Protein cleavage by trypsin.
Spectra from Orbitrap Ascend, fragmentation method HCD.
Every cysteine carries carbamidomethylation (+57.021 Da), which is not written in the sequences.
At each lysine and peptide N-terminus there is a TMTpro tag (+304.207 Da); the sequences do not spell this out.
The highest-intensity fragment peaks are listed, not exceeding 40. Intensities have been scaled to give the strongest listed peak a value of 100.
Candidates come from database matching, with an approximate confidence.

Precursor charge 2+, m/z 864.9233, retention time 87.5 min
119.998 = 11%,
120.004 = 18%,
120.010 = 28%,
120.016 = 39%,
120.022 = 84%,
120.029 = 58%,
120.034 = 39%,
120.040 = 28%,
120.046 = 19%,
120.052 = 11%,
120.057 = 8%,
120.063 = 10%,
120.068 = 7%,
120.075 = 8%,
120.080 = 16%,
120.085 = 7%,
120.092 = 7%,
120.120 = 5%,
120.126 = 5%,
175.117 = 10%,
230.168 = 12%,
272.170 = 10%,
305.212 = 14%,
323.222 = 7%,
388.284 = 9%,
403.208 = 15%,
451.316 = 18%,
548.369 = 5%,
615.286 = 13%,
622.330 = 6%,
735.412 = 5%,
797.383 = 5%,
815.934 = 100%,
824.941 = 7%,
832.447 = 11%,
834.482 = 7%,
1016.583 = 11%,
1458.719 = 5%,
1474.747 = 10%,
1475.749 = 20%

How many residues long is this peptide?
Its length is 12 residues.

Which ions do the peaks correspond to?
ion	m/z
y1	175.117
y2	272.170
cleaved tag	305.212
y3	403.208
y5	615.286
b3	622.330
b4	735.412
y7-H3PO4	797.383
precursor-H3PO4++	815.934
b5	834.482
b7-H3PO4	1016.583

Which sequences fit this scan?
{"STELVLS[Phospho]PDMPR": 0.99}

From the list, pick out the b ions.
b3, b4 and b5.

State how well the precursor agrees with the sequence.
The expected m/z is 864.9318, making the error -9.8 ppm.